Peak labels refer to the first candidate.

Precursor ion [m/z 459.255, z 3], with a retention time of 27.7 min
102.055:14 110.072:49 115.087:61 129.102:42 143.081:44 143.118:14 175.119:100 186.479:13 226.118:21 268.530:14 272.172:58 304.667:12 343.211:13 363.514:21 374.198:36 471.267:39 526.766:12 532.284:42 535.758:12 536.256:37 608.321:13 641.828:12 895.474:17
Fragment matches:
175.119	y1
343.211	y3
471.267	y5
608.321	y6
304.667	y6^2+
895.474	y9
374.198	y11^3+
143.081	b2
115.087	a2
226.118	int(PQ)
110.072	imm. H
Top candidate: AALPQSTVHGAPAR (confidence 90%)
Modifications: none | Elemental formula: C59H98N20O18 | Bonds covered: 7 of 13 | From protein: Proline rich 36 (Prr36, D3ZUH5) | Residues: 76-89 | Organism: Rattus norvegicus | Neutral mass: 1374.743 Da

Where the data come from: Sample source (organism): Rattus norvegicus. Proteomics of TRBP immunoprecipitates from rat primary neurons at 7 days in vitro, to find TRBP-interacting RNA-binding proteins. The study links TRBP to microRNA sorting into extracellular vesicles. Only TRBP immunoprecipitation runs are shown here. The protease used was trypsin. The instrument was Q Exactive Plus.